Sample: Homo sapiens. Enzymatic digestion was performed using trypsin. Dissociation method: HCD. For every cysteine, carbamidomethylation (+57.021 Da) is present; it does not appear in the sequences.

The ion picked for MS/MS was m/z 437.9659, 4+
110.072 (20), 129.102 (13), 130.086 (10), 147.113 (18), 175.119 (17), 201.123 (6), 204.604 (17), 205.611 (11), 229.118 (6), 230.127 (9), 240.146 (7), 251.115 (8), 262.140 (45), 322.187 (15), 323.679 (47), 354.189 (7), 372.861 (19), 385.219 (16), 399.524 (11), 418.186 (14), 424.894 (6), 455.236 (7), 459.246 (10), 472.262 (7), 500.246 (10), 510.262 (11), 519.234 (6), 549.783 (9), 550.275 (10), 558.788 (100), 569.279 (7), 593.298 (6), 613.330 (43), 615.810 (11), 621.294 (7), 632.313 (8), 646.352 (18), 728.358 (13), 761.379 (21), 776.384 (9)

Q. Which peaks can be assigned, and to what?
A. 558.788: y9^2, 110.072: imm. H, 372.861: y9^3, 175.119: y1, 322.187: y2, 418.186: b3, 510.262: y8^2, 615.810: y10^2, 550.275: y9-NH3^2, 459.246: y3, 549.783: y9-H2O^2, 230.127: y3^2, 776.384: y6, 251.115: b4-H2O^2, 354.189: b3-CH4SO, 569.279: b5-CH4SO, 240.146: b2-CH4SO, 455.236: b4-CH4SO, 519.234: b4

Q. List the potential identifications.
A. RM(ox)NTNPSRGPYHFR - 0.99

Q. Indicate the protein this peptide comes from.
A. Large ribosomal subunit protein uL13 (RPL13A, P40429), residues 61 to 74.

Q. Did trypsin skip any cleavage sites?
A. Number missed: 2, directly after R1 and R8.

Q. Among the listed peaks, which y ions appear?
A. y1, y2, y3, y6, y8, y9 and y10.